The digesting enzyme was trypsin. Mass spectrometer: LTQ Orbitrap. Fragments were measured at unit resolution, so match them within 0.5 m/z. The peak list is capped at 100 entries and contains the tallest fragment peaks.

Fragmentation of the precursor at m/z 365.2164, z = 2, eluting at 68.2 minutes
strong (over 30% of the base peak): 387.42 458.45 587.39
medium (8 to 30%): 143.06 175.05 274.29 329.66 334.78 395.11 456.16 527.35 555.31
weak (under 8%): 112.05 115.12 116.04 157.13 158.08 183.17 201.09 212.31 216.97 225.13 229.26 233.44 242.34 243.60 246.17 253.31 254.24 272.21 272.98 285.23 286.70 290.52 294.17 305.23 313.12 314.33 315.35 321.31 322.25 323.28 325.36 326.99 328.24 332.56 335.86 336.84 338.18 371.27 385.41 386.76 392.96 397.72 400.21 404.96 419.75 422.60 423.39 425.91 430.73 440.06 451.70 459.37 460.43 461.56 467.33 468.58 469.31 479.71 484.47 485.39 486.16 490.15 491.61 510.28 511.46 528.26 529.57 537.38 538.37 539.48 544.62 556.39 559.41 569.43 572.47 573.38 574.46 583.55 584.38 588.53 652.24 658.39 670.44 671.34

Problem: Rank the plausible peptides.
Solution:
- AAEALVR (98%)

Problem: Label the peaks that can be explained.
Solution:
- 175.05: y(1)+ +R
- 274.29: y(2)+ +V
- 387.42: y(3)+ +L
- 458.45: y(4)+ +A
- 587.39: y(5)+ +E
- 658.39: y(6)+ +A
- 329.66: y(6)++
- 143.06: b(2)+ +AA
- 272.21: b(3)+ +E
- 456.16: b(5)+ +AL
- 555.31: b(6)+ +V
- 157.13: y(1)-H2O+
- 158.08: y(1)-NH3+
- 569.43: y(5)-H2O+
- 115.12: a(2)+
- 527.35: a(6)+
- 459.37: y(4)+ isotope
- 556.39: b(6)+ isotope
- 588.53: y(5)+ isotope